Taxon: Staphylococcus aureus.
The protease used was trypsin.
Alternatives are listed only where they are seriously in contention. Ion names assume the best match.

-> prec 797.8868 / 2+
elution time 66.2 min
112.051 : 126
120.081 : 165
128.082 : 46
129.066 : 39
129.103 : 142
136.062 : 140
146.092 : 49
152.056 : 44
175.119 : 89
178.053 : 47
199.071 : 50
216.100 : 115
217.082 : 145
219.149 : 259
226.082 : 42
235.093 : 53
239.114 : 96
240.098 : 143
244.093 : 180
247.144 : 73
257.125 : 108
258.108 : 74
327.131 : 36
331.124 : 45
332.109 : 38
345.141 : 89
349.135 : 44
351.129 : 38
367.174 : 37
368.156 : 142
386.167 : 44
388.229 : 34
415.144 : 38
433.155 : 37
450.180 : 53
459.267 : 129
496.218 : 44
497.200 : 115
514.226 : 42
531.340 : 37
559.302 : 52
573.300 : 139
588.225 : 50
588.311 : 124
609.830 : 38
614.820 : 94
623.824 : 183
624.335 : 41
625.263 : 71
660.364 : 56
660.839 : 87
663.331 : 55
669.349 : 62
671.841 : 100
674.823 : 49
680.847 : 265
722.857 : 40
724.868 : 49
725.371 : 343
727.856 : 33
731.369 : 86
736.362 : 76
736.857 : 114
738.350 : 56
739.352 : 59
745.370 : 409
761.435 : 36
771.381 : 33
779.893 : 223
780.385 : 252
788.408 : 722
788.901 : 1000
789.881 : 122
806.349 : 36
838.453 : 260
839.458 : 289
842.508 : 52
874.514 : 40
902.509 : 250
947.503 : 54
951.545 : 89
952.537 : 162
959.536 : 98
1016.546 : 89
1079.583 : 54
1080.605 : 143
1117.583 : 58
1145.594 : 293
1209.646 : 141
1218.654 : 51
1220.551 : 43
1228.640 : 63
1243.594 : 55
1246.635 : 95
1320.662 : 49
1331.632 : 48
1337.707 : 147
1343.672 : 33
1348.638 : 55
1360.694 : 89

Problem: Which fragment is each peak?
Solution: 235.09: y2, 349.14: y3, 450.18: y4, 806.35: y8, 1220.55: y11, 1348.64: y12, 674.82: y12++, 247.14: b2, 531.34: b4, 902.51: b7, 959.54: b8, 1016.55: b9, 1145.59: b10, 573.30: b10++, 1246.64: b11, 623.82: b11++, 1360.69: b12, 680.85: b12++, 745.37: b13++, 217.08: y2-H2O, 331.12: y3-H2O, 332.11: y3-NH3, 433.16: y4-NH3, 1331.63: y12-NH3, 1228.64: b11-H2O, 614.82: b11-H2O++, 1343.67: b12-NH3, 671.84: b12-H2O++, 736.36: b13-H2O++, 736.86: b13-NH3++, 219.15: a2, 874.51: a7, 1218.65: a11, 226.08: internal-GGE-H2O, 244.09: internal-GGE, 327.13: internal-ETN-H2O, 345.14: internal-ETN, 120.08: imm F

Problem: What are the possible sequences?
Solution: FVKREELGGETNES
Conf.: high
Likely interfering peptide: QQQEQIIHEANVR [z=2] - 175.12: y1, 257.13: b2, 388.23: y3, 459.27: y4, 514.23: b4, 588.31: y5, 725.37: y6, 838.45: y7